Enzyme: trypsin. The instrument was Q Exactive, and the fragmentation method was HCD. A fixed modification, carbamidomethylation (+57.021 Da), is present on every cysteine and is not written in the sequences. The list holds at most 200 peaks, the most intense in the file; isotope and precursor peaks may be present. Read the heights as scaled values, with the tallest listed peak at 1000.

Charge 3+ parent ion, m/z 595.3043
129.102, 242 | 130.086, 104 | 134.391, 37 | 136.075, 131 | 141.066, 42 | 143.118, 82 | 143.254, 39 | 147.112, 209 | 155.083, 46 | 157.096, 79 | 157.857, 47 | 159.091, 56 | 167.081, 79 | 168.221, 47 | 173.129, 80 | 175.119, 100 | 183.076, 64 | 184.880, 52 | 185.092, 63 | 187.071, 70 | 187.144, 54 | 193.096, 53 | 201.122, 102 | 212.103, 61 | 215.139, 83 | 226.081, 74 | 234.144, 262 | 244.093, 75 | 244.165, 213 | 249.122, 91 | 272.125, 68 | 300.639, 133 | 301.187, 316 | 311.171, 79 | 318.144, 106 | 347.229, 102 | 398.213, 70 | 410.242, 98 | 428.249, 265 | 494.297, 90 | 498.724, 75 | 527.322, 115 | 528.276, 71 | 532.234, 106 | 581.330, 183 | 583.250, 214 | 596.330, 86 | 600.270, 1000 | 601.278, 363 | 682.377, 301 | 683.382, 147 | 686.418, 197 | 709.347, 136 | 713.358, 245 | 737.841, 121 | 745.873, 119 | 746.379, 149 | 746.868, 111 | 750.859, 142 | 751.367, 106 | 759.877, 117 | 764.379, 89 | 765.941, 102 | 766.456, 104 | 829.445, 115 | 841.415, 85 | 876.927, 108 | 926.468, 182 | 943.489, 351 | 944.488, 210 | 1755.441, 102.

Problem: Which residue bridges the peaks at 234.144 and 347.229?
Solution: Observed 113.085, residue mass 113.084, matched to leucine or isoleucine (L/I).

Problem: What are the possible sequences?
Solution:
1. QREADIQNFTSFISK, 99%

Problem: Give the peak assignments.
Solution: 129.102: y1-H2O, 130.086: y1-NH3, 147.112: y1, 173.129: internal-IS-CO, 187.071: internal-AD, 201.122: internal-IS, 234.144: y2, 249.122: internal-FT, 300.639: b5++, 347.229: y3, 494.297: y4, 581.330: y5, 583.250: b5-NH3, 600.270: b5, 601.278: b5 iso1, 682.377: y6, 683.382: y6 iso1, 713.358: b6, 829.445: y7, 841.415: b7, 926.468: y8-NH3, 943.489: y8, 944.488: y8 iso1

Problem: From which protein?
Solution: Enoyl-CoA delta isomerase 1, mitochondrial (Eci1, P42125), residues 256 to 270.

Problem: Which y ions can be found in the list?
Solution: y1, y2, y3, y4, y5, y6, y7 and y8.